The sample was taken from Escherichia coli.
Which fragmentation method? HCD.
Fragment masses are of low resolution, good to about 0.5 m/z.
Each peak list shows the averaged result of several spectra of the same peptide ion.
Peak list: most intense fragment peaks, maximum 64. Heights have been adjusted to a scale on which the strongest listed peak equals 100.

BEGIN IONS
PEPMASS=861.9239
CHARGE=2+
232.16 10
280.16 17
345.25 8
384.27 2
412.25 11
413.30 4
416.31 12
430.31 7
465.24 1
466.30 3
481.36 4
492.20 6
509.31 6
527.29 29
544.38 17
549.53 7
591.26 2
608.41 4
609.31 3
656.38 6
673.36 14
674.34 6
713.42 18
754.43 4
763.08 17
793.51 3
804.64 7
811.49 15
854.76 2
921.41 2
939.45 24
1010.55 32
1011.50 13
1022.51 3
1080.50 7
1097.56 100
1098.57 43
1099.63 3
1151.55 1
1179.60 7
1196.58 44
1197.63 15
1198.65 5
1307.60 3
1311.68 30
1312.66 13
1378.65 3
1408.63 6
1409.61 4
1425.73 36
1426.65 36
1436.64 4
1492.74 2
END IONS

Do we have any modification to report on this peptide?
No.

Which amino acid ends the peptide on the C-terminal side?
The residue is arginine (R).

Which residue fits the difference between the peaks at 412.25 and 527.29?
Difference 115.04, in line with aspartate (D) (residue mass 115.03).

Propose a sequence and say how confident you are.
PTVNDVSAEHEQALGR
Confidence in the match: 99%

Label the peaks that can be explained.
232.16: y2 | 280.16: b3-H2O | 345.25: y3 | 384.27: a4 | 412.25: b4 | 413.30: b4 isotope | 416.31: y4 | 509.31: b5-H2O | 527.29: b5 | 544.38: y5 | 549.53: y10 2+ | 608.41: b6-H2O | 673.36: y6 | 674.34: y6 isotope | 713.42: b7 | 763.08: y14 2+ | 793.51: y7-NH3 | 921.41: y8-H2O | 939.45: y8 | 1010.55: y9 | 1011.50: y9 isotope | 1022.51: a10 | 1080.50: y10-NH3 | 1097.56: y10 | 1098.57: y10 isotope | 1151.55: a11 | 1196.58: y11 | 1197.63: y11 isotope | 1307.60: b12 | 1311.68: y12 | 1312.66: y12 isotope | 1378.65: b13 | 1408.63: y13-NH3 | 1409.61: y13-NH3 isotope | 1425.73: y13 | 1426.65: y13 isotope

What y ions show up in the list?
y2, y3, y4, y5, y6, y8, y9, y10, y11, y12, y13 and y14.

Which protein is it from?
Purine nucleoside phosphoramidase (hinT, P0ACE7), residues 49 to 64.

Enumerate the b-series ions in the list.
b4, b5, b7, b12 and b13.

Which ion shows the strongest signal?
Peak m/z 1097.56 -> y10: the last 10 residues (SAEHEQALGR), charge 1+.